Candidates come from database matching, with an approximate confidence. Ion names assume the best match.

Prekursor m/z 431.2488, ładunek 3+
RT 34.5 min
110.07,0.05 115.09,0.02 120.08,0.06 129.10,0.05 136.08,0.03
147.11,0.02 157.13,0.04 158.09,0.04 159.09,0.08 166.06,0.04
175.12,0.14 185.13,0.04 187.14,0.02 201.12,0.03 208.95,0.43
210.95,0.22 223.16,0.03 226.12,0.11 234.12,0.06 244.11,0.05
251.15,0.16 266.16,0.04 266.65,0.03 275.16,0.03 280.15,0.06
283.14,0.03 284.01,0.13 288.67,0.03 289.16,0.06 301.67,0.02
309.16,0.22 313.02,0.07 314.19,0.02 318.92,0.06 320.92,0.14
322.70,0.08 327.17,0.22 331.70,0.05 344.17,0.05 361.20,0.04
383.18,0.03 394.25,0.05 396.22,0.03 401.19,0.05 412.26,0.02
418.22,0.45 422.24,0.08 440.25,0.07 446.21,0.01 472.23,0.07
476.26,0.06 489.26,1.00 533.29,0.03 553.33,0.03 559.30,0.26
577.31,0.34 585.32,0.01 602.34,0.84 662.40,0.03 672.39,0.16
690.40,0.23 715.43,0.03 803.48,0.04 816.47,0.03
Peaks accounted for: 489.26 -> y4; 602.34 -> y5; 418.22 -> y3; 577.31 -> b5; 690.40 -> b6; 327.17 -> internal-PQT; 309.16 -> internal-PQT-H2O; 672.39 -> b6-H2O; 251.15 -> b2; 175.12 -> y1; 226.12 -> internal-PQ; 159.09 -> immonium W; 440.25 -> internal-PQTI; 472.23 -> y4-NH3; 289.16 -> b5^2+; 280.15 -> b5-H2O^2+; 476.26 -> b4; 401.19 -> y3-NH3; 244.11 -> internal-GW; 110.07 -> immonium H; 344.17 -> y2-NH3; 803.48 -> b7; 157.13 -> internal-IA-CO; 361.20 -> y2; 158.09 -> y1-NH3; 185.13 -> internal-IA; 553.33 -> internal-PQTII; 223.16 -> a2; 715.43 -> y6; 816.47 -> y7; 662.40 -> a6; 301.67 -> y5^2+; 585.32 -> y5-NH3
Candidates, best first:
#1 IHPQTIIAGWR - 90%
Mods: none; Precursor error: +3.8 ppm; Intensity explained: 69%; Bonds covered: 8 of 10; Neutral mass: 1290.725 Da; Stretches of unproven order: I1-H2, P3-Q4

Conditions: Sample: Homo sapiens. Peptides were produced with trypsin as the protease. Dissociation method: HCD.